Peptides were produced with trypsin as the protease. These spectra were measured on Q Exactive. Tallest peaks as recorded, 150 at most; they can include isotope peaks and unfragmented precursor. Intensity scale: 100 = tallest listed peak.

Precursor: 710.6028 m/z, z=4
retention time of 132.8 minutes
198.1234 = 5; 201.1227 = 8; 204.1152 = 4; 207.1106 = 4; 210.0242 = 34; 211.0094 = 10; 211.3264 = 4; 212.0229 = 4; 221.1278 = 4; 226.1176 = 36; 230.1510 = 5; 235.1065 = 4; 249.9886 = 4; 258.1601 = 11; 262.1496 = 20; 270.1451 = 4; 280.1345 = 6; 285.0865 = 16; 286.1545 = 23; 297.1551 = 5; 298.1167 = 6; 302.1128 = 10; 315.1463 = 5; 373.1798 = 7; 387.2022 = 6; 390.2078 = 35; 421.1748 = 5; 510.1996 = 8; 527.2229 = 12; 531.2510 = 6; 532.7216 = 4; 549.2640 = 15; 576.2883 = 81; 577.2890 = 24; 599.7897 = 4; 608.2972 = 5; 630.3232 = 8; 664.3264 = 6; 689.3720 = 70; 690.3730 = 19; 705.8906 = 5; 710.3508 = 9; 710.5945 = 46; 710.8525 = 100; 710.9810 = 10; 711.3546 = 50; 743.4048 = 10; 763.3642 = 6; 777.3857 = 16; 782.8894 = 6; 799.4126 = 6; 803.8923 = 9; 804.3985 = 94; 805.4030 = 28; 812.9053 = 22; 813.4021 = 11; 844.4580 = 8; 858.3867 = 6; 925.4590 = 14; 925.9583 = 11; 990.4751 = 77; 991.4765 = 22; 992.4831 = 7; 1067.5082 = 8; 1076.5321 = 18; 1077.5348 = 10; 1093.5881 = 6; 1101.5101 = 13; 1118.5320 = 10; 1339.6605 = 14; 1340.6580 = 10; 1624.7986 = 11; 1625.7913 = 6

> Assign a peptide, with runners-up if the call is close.
VWTKDLTTMKSFDAPQWDLWQSR
Probability correct: 0.99

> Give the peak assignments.
y2 262.1496; y3 390.2078; y4 576.2883; y5 689.3720; y6 804.3985; y7 990.4751; y8 1118.5320; y9++ 608.2972; b2 286.1545; b3 387.2022; b5 630.3232; b6 743.4048; b7 844.4580; b9 1076.5321; b13++ 777.3857; b14 1624.7986; b14++ 812.9053; b16++ 925.4590; y3-NH3 373.1798; y4-NH3++ 280.1345; y8-NH3 1101.5101; y9-NH3++ 599.7897; b14-H2O++ 803.8923; b18-NH3++ 1067.5082; a2 258.1601; int PQ-CO 198.1234; int SF-CO 207.1106; int PQ 226.1176; int TK 230.1510; int SF 235.1065; int APQ 297.1551; int WD 302.1128; int QW 315.1463; int PQWD 527.2229; int WTKD 531.2510; y4 isotope 577.2890; y5 isotope 690.3730; y6 isotope 805.4030; b14++ isotope 813.4021; b16++ isotope 925.9583; y7 isotope 991.4765; y7 2nd isotope 992.4831; b9 isotope 1077.5348; b14 isotope 1625.7913

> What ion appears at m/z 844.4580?
Peak at m/z 844.4580, assigned b7: the first 7 residues (VWTKDLT), charge 1+.